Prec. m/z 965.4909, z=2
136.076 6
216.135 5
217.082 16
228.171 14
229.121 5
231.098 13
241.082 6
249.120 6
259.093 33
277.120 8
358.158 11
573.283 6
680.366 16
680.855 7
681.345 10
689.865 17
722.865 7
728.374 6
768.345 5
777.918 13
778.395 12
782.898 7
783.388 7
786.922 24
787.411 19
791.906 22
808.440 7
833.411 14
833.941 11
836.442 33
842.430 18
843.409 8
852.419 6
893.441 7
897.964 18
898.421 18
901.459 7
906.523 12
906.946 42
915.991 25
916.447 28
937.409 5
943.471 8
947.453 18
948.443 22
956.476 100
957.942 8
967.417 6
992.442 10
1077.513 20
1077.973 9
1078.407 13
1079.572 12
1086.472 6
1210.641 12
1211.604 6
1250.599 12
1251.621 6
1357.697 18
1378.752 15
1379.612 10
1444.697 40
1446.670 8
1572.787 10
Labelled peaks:
* 680.37 = y6
* 808.44 = y7 +K
* 1079.57 = y9 +DR
* 1210.64 = y10 +M
* 1357.70 = y11 +F
* 1444.70 = y12 +S
* 722.87 = y12^2+
* 786.92 = y13^2+ +K
* 836.44 = y14^2+ +V
* 259.09 = b2 +EE
* 358.16 = b3 +V
* 573.28 = b5 +KS
* 1250.60 = b10
* 689.87 = b11^2+ +K
* 791.91 = b13^2+ +GF
* 842.43 = b14^2+ +T
* 906.95 = b15^2+ +E
* 229.12 = y2-H2O
* 777.92 = y13-H2O^2+
* 778.40 = y13-NH3^2+
* 241.08 = b2-H2O
* 680.86 = b11-H2O^2+
* 681.35 = b11-NH3^2+
* 782.90 = b13-H2O^2+
* 783.39 = b13-NH3^2+
* 833.41 = b14-H2O^2+
* 897.96 = b15-H2O^2+
* 898.42 = b15-NH3^2+
* 231.10 = a2
* 956.48 = precursor-H2O^2+
* 216.14 = int KS
* 228.17 = int VK
Top candidate: EEVKSFMDRKKGFTEV (0.99)
Mods: none
Monoisotopic mass: 1928.9666 Da
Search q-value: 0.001
Protein: Caldesmon (CALD1, Q05682)
Location: 476-491
Species: Homo sapiens
Stretches of unproven order: D8-R9, G12-F13

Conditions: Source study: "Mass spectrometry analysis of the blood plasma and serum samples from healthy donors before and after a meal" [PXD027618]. This sample is of Homo sapiens origin. Sample details: material: blood serum; clinical group: healthy; extract: endogenous peptides (below 10 kDa ultrafiltrate, C18 desalted). Proteolytic digestion was not part of the sample preparation. Measurements were performed with Q Exactive HF as the instrument.